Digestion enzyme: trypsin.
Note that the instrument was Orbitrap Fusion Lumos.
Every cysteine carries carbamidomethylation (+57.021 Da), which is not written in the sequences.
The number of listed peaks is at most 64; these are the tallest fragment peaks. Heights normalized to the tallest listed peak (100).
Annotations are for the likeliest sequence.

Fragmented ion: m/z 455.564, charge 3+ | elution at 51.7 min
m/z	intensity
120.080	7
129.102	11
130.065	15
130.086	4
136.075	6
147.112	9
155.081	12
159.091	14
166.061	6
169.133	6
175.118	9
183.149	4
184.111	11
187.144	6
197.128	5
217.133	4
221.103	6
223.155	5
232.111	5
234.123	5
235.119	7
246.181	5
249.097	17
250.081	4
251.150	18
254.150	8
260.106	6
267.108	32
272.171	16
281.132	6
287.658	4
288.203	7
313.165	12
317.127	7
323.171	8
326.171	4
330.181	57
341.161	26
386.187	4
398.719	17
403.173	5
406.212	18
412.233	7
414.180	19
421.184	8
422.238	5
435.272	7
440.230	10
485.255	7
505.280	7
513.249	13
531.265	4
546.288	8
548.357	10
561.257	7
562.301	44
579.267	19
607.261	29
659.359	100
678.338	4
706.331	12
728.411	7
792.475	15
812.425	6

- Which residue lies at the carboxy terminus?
  That is lysine (K).

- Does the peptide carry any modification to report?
  No.

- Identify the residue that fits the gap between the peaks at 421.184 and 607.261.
  gap=186.077; residue=tryptophan (W); residue mass=186.079

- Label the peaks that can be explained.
  147.11  y1 +K
246.18  y2 +V
406.21  y3 +C
505.28  y4 +V
562.30  y5 +G
659.36  y6 +P
330.18  y6^2
267.11  b2 +EH
421.18  b4 +PG
607.26  b5 +W
706.33  b6 +V
129.10  y1-H2O
130.09  y1-NH3
249.10  b2-H2O
403.17  b4-H2O
579.27  a5
678.34  a6
155.08  PG internal
169.13  VP-CO internal
197.13  VP internal
232.11  VC-CO internal
235.12  HP internal
254.15  VPG internal
260.11  VC internal
317.13  GVC internal
341.16  PGW internal
414.18  PGVC internal
440.23  PGWV internal
513.25  PGVCV internal
159.09  Imm-W

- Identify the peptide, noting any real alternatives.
  EHPGWVPGVCVK
Chance of being right: 99%

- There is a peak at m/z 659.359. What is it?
  For m/z 659.359, the assignment is y6: the last 6 residues (PGVCVK), charge 1+.

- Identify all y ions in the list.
  y1, y2, y3, y4, y5 and y6.